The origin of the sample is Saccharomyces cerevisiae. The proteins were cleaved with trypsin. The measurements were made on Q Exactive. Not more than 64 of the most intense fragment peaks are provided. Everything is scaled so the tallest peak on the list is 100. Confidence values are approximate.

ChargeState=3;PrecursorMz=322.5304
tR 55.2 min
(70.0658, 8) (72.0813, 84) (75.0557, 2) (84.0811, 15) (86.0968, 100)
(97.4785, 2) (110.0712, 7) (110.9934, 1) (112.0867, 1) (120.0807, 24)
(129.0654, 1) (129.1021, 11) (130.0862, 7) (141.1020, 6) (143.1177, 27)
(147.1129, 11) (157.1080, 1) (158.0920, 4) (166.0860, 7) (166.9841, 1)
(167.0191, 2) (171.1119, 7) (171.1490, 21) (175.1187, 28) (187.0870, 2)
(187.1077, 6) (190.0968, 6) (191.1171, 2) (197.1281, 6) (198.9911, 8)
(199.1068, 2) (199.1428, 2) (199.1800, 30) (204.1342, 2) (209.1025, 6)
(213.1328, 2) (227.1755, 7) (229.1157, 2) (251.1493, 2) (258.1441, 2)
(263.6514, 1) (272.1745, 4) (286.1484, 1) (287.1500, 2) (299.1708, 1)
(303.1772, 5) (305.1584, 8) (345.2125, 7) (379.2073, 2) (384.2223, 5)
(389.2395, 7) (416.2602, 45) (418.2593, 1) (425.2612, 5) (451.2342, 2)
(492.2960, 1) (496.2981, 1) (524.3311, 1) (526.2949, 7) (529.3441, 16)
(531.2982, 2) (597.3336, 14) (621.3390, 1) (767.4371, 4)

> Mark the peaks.
- y(1) +K, 147.11
- y(3) +LE, 389.24
- y(4) +H, 526.29
- y(4) 2+, 263.65
- y(5) +A, 597.33
- y(5) 2+, 299.17
- y(7) +GI, 767.44
- y(7) 2+, 384.22
- b(2) +VV, 199.14
- y(1)-H2O, 129.10
- y(1)-NH3, 130.09
- y(2)-H2O, 258.14
- a(2), 171.15
- int GI-CO, 143.12
- int GI, 171.11
- int AH, 209.10
- int HL, 251.15
- int GIAH, 379.21
- V immonium, 72.08
- K-NH3 immonium, 84.08
- L/I immonium, 86.10
- H immonium, 110.07

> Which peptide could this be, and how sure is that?
VVGIAHLEK, high

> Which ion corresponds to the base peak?
That's L/I immonium at m/z 86.0968, in other words the immonium ion of leucine or isoleucine.